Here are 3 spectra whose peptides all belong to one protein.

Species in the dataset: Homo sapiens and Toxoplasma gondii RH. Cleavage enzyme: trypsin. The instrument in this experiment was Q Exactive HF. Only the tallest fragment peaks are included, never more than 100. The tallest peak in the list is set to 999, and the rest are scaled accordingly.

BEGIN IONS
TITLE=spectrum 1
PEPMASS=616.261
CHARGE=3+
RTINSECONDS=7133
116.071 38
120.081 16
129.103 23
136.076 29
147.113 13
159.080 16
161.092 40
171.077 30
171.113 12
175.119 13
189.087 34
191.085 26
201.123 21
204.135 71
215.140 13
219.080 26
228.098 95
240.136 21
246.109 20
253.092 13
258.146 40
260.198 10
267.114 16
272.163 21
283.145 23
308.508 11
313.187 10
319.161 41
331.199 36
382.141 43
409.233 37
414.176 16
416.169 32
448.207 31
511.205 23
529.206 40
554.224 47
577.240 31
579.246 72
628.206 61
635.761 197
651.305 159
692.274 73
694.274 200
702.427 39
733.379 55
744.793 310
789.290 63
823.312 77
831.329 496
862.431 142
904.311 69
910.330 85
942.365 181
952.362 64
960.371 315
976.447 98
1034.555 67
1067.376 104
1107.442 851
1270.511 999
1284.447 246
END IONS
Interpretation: STGISMYFEHDMEDGK (confidence 99%)
Fragment annotation: 120.08: F immonium, 129.10: y1-H2O, 136.08: Y immonium, 147.11: y1, 161.09: a2, 171.08: b2-H2O, 171.11: GI internal, 189.09: b2, 191.09: SM-CO internal, 201.12: IS internal, 204.14: y2, 219.08: SM internal, 228.10: b3-H2O, 240.14: GIS-H2O internal, 246.11: b3, 253.09: HD internal, 258.15: GIS internal, 272.16: TGI internal, 319.16: y3, 382.14: SMY internal, 414.18: FEH internal, 416.17: y7^2, 448.21: y4, 529.21: FEHD internal, 554.22: y9^2, 577.24: YFEH internal, 579.25: y5, 635.76: y10^2, 692.27: y11-H2O^2, 694.27: y6, 744.79: y12^2, 831.33: y7, 942.37: y8-H2O, 960.37: y8, 1107.44: y9, 1270.51: y10

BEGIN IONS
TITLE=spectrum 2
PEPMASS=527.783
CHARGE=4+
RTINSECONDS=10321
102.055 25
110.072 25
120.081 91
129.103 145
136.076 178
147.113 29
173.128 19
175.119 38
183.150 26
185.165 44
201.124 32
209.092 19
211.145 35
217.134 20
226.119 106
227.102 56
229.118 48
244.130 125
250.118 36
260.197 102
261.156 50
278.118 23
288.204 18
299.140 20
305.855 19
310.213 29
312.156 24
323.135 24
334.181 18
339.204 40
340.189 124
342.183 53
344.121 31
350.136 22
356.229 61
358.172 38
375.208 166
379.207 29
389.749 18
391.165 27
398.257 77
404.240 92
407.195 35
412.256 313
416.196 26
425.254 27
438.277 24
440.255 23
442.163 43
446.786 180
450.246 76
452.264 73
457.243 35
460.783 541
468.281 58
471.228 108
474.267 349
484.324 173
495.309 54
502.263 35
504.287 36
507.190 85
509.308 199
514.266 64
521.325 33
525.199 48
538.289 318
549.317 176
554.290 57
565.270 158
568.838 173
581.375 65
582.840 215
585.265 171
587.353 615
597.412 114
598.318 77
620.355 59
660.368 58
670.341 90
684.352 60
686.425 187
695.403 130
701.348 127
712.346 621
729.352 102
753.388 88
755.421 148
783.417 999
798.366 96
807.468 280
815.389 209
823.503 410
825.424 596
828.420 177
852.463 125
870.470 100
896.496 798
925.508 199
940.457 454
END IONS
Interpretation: KNLKPEIPPFENYYDKL (confidence 99%)
Fragment annotation: 102.06: E immonium, 120.08: F immonium, 136.08: Y immonium, 226.12: b2-NH3, 260.20: y2, 339.20: b3-NH3, 340.19: PEI internal, 342.18: PPF internal, 356.23: b3, 407.20: YDK internal, 412.26: b7^2, 442.16: YYD internal, 452.26: b8-NH3^2, 460.78: b8^2, 468.28: LKPE internal, 484.32: b4, 509.31: b9^2, 538.29: y4, 581.38: b5, 582.84: b10^2, 585.27: PPFEN internal, 701.35: y5, 798.37: y6-NH3, 815.39: y6, 823.50: b7
Probable co-eluting peptide: GLQHLYALVLVNNK [z=3] - 147.11: y1, 261.16: y2, 474.27: y4, 549.32: b5, 587.35: y5, 783.42: b7, 896.50: b8

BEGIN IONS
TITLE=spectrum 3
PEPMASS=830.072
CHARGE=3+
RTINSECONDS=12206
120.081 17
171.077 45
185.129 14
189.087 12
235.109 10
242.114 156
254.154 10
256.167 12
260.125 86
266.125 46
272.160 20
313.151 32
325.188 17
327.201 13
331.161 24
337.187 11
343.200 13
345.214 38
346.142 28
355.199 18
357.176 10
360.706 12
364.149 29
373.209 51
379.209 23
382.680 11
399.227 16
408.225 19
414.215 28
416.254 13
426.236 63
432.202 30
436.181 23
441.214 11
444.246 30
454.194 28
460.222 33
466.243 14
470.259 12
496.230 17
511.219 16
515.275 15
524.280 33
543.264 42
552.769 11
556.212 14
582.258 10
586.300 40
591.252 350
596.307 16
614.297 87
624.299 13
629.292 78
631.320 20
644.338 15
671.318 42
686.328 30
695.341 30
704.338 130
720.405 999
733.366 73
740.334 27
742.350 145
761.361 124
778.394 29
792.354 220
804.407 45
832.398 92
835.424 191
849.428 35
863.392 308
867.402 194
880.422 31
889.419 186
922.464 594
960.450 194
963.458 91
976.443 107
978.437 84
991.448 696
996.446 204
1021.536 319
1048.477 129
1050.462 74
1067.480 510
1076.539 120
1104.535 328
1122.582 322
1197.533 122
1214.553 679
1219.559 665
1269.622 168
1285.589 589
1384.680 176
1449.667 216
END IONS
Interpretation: DLRDEYAQIDFTVSDPVVSYR (confidence 99%)
Fragment annotation: 120.08: F immonium, 235.11: YA internal, 242.11: b4-NH3^2, 346.14: EYA-H2O internal, 357.18: QID internal, 360.71: y6^2, 364.15: EYA internal, 432.20: b7^2, 496.23: b8^2, 524.28: y4, 552.77: b9^2, 629.29: b5, 720.41: y6, 792.35: b6, 804.41: y14-H2O^2, 835.42: y7, 863.39: b7, 922.46: y8, 963.46: a8, 991.45: b8, 1021.54: y9, 1076.54: a9, 1104.54: b9, 1122.58: y10, 1219.56: b10, 1384.68: y12, 1449.67: b12-H2O
Probable co-eluting peptide: TSALAFAEYLHQSGY [z=2] - 189.09: b2, 260.13: b3, 373.21: b4, 444.25: b5, 454.19: y4, 591.25: y5, 704.34: y6, 867.40: y7, 996.45: y8, 1067.48: y9, 1214.55: y10, 1285.59: y11

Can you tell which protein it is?
Elongation factor 2, putative (BN1205_043820, B6KID3, Toxoplasma gondii).

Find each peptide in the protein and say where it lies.
STGISMYFEHDMEDGK (72-87), DLRDEYAQIDFTVSDPVVSYR (534-554), KNLKPEIPPFENYYDKL (816-832).

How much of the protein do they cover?
Coverage = 54/832 residues = 6%.